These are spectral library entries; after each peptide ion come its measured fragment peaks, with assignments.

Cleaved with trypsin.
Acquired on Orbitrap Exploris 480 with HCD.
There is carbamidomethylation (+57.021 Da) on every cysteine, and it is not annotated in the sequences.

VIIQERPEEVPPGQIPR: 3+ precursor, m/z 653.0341
120.081 89
129.102 273
131.081 163
136.076 139
143.118 190
147.113 117
159.077 188
171.113 70
173.092 134
175.119 318 y1
185.165 693 a2
186.124 118
213.160 406 b2
215.140 80
228.979 78
245.077 168
290.146 118
326.243 89 b3
334.198 145 y6(2+)
360.192 247
376.116 95
377.221 127
382.724 546 y7(2+)
409.710 76
440.221 118
479.270 71
518.300 130
525.275 73
531.773 119
552.300 86 y10-H2O(2+)
553.291 140
592.320 208
596.295 228
635.359 135
667.392 387 y6
676.306 177
715.361 106
716.364 147
752.400 87 y13(2+)
764.443 438 y7
816.430 329 y14(2+)
817.415 93
818.415 192
837.395 91
844.404 90
845.402 125
846.409 159
848.392 70
872.972 999 y15(2+)
882.417 309
908.419 116
929.519 82 y16(2+)
975.452 95
981.485 260
1017.474 79
1030.457 80
1031.467 276
1032.470 451
1086.530 189
1092.537 88
1094.576 431 b9
1146.560 91
1165.656 100 a10
1193.651 191 b10
Posterior probability: 0.99

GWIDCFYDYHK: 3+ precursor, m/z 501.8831
120.081 411 F immonium
129.102 435 y1-H2O
130.065 109
130.086 565 y1-NH3
132.081 721
132.093 48
133.043 144 C(cam) immonium
133.061 136
136.076 491 Y immonium
143.118 309
146.063 75
147.113 999 y1
159.077 54
159.093 116 W immonium
170.060 119
171.092 63
173.130 85
174.059 52
183.113 47
187.087 410
187.107 53
198.104 42
199.088 78
201.122 170 int. ID-CO
216.113 750 a2
217.119 47 a2 iso1
223.108 52
228.980 214
229.119 130 int. ID
244.109 518 b2
246.181 173
248.070 46 int. DC-CO
256.202 56
266.162 111 y2-H2O
276.064 163 int. DC
280.112 126
284.172 225 y2
301.129 71 int. YH
332.124 73
341.197 46
345.251 126
389.149 67 int. IDC
414.785 85
416.158 71 int. DYH
426.165 50 int. FYD
447.238 169 y3
470.297 67
516.721 78 y7(2+)
542.338 142
562.265 148 y4
569.369 47
573.363 48
574.234 93 y8(2+)
583.383 62
657.363 853
715.475 65
725.323 333 y5
728.439 98
756.433 657
828.535 80
855.510 166
872.390 187 y6
1032.428 105 y7
1147.462 213 y8
Posterior probability: 0.99

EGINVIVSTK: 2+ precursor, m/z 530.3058
129.102 101 y1-H2O
130.086 38 y1-NH3
136.076 284
141.066 29
143.119 30
147.113 137 y1
159.077 32 a2
169.061 47 b2-H2O
169.133 26
173.128 64
175.119 62
178.086 72
186.087 75
187.072 45 b2
187.145 39
197.129 30
201.123 55
204.135 27
214.119 41
215.139 48
223.108 999
226.154 45
228.135 43
228.968 55
242.114 72
244.166 336
248.161 34 y2
251.103 148
254.149 54
282.145 31 b3-H2O
284.163 59
302.171 50
305.183 42
319.163 31
320.123 54
327.203 36
335.192 107 y3
338.137 34
351.167 28
383.228 90
396.190 38 b4-H2O
401.241 32
404.253 36
407.229 122
432.247 25
434.263 85 y4
475.289 53
495.258 63 b5-H2O
546.297 28
547.349 111 y5
574.357 92
607.344 47
608.345 66 b6-H2O
646.421 33 y6
687.443 120
721.432 43
760.455 96 y7
771.423 25
800.514 48
802.431 32
807.466 71
808.464 228
832.423 83
946.449 52
Posterior probability: 0.99

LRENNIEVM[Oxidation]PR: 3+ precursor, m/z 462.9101
120.081 124
129.102 999
130.086 113
136.076 300
141.102 81
143.118 370
147.113 219
169.098 72
171.113 444
175.119 373 y1
185.165 331
187.144 249
193.097 235
199.180 638
201.123 80
204.134 136
213.160 63
215.139 156
225.098 165
227.176 93
255.144 92 y2-NH3
272.171 137 y2
298.137 66
300.167 185
305.182 185
339.683 67
348.196 86
352.719 64
356.709 133
371.240 155 a3
406.753 432
419.205 80 y3
453.209 62
454.279 189 y4-CH4SO
499.337 75
513.277 152 b4
518.277 319 y4
521.312 95
523.781 215
554.255 202
565.306 108
582.291 175
583.317 496 y5-CH4SO
587.828 140
599.326 360 a5
610.292 90 b5-NH3
627.321 724 b5
629.308 108 y5-H2O
636.332 134
647.314 380 y5
655.304 549
697.314 445
698.317 506
703.427 129
704.428 130
712.410 226
715.445 150
754.372 436
810.398 103
811.403 200
812.517 92
825.411 271
982.558 81
1046.553 131
Posterior probability: 0.99

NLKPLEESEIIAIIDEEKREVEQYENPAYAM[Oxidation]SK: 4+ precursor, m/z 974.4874
129.102 999 y1-H2O
136.076 54 Y immonium
183.114 45
183.149 122
200.139 424 a2
211.144 88
228.134 167 b2
234.145 49 y2
242.186 47
252.171 78
340.186 74 int. PLE
356.229 42 b3
381.179 56 y3
392.188 50 y7(2+)
452.217 95 y4
469.229 75 int. PLEE
511.762 60 b9-H2O(2+)
520.766 61 b9(2+)
577.310 83 b10(2+)
615.279 67 y5
633.852 40 b11(2+)
634.352 46 b11(2+) iso1
685.303 89 int. PLEESE
719.372 70 y7-CH4SO
783.370 179 y7
798.388 90
897.413 82 y8
911.473 70
918.201 55
918.454 43
982.513 54
1026.459 51 y9
1040.527 230 b9
1109.509 62
1135.027 60
1153.608 184 b10
1159.563 95
1166.530 68 y19(2+)
1167.028 129 y19(2+) iso1
1174.896 43
1180.898 295
1191.071 47 y20-CH4SO(2+)
1191.563 126 y20-CH4SO(2+) iso1
1223.054 98 y20(2+)
1223.564 267 y20(2+) iso1
1224.032 147
1248.104 75
1279.633 75
1280.100 174
1283.167 51
1283.627 134
1315.119 107 y22(2+)
1315.617 267 y22(2+) iso1
1322.646 42
1337.731 52 b12
1338.738 52 b12 iso1
1339.687 44
1340.157 82
1371.666 64 y23(2+)
1372.158 180 y23(2+) iso1
1379.665 54
1428.697 60
1536.732 56
1665.767 64
Posterior probability: 0.99